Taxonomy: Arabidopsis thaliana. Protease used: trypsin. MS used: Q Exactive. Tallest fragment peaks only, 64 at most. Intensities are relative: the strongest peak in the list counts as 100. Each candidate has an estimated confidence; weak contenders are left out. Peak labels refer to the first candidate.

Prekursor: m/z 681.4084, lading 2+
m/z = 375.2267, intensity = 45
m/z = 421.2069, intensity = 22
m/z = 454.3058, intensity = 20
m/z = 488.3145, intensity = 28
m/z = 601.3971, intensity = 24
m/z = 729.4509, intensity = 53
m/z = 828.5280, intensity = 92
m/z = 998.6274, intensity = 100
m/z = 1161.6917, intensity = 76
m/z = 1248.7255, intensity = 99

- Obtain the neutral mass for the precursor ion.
  1360.802 Da, found by subtracting 1.00728 from the m/z and multiplying the difference by 2.

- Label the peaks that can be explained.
  375.2267: y3 +VEK, 488.3145: y4 +L, 601.3971: y5 +I, 729.4509: y6 +Q, 828.5280: y7 +V, 998.6274: y9 +GL, 1161.6917: y10 +Y, 1248.7255: y11 +S, 421.2069: b4, 454.3058: int(LVQI)

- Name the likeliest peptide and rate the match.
  1. ISYGLVQILVEK [99%]

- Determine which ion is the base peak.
  You are looking at y9 at m/z 998.6274, which corresponds to the last 9 residues (GLVQILVEK), charge 1+.

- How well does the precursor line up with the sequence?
  The calculated m/z comes out at 681.4056, for an error of +4.1 ppm.

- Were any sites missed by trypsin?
  It has none.